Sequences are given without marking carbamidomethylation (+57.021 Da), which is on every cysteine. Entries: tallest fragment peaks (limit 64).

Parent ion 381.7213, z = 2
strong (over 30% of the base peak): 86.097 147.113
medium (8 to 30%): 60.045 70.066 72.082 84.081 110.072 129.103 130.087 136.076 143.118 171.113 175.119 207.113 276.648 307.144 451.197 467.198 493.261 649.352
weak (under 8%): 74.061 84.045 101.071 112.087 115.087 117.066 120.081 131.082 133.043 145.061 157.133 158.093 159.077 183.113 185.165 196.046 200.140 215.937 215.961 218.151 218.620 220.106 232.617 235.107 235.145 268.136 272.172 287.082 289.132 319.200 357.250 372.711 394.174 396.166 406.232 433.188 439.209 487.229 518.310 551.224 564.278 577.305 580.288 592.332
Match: LGVSSTAK
Assignment confidence: 99%
Alternatives: none found
Modified residues: none
Molecular formula: C32H59N9O12
Explained intensity: 55%
Cleavages seen: 7 of 7
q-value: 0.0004
Protein match: RRM domain-containing protein (Esi_0086_0042, D7G7Z1)
Organism: Ectocarpus siliculosus
Observed mass: 761.428 Da
Fragment matches:
immonium L/I	86.097
y(1)	147.113
y(1)-H2O	129.103
immonium V	72.082
y(7)	649.352
y(5)	493.261
immonium K-NH3	84.081
b(2)	171.113
y(1)-NH3	130.087
immonium S	60.045
a(2)	143.118
y(6)	592.332
precursor-H2O^2+	372.711
y(4)	406.232
y(3)	319.200
immonium T	74.061
y(2)	218.151
y(2)-H2O	200.140
Probable co-eluting peptide: SGNHALLGSCK/3 at m/z 381.86, with b(2) 145.061, y(2) 307.144, y(3) 394.174, b(4) 396.166, y(4) 451.197, b(5) 467.198, y(5) 564.278, b(6) 580.288

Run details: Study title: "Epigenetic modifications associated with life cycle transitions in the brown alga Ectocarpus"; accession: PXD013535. This sample is of Ectocarpus siliculosus origin. The sample: strain: Ec32; material: histones from isolated nuclei; extract: acid-extracted histones, SDS-PAGE gel band, protease digest. The protease used was trypsin. Peptides were fragmented with HCD and the spectra were recorded on Q Exactive HF-X.